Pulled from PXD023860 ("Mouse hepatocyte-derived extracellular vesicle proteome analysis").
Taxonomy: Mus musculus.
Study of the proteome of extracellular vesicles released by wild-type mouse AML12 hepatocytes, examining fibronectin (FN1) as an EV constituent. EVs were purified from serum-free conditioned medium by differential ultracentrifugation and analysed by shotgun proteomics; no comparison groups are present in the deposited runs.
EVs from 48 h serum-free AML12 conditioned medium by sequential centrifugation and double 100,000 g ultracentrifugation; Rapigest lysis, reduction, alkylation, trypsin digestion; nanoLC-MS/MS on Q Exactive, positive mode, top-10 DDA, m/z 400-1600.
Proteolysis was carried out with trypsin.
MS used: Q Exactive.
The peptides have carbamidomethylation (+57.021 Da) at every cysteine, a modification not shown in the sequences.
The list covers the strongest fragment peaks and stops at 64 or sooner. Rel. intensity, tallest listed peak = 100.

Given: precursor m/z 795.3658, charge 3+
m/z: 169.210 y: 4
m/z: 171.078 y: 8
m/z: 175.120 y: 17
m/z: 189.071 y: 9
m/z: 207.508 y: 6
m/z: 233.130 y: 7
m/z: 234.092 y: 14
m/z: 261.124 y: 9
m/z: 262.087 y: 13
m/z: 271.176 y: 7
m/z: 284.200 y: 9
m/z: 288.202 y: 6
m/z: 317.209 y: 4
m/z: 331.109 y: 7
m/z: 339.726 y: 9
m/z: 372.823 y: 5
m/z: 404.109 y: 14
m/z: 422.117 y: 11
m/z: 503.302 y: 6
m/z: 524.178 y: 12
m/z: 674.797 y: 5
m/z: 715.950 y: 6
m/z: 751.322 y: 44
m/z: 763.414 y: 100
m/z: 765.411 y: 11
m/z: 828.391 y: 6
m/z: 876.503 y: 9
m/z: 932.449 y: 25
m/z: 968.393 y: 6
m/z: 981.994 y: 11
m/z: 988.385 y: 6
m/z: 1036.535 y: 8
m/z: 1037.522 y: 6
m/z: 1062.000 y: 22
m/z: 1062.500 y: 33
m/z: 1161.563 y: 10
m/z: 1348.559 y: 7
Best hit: CTCVGNGRGEWACIPYSQLR (prob. 90%)
Modifications: only the fixed ones
Monoisotopic mass: 2383.0620 Da
Cleavages seen: 9 of 19
Protein match: Fibronectin (Fn1, P11276)
Position in protein: 496-515
Protein's organism: Mus musculus
Neutral mass: 2383.076 Da
Residues the ladder does not order: C1-T2, G5-A12, P15-Y16, S17-Q18
Fragment matches:
175.12: y1+
233.13: int PY-CO
234.09: a2+
261.12: int PY
262.09: b2+
271.18: y2-NH3+
288.20: y2+
404.11: b3-H2O+
422.12: b3+
503.30: y4+
674.80: b12++
763.41: y6+
876.50: y7+
932.45: y16++
981.99: y17++
1036.54: y8+
1062.00: y18++
1062.50: y18++ isotope
1348.56: b12+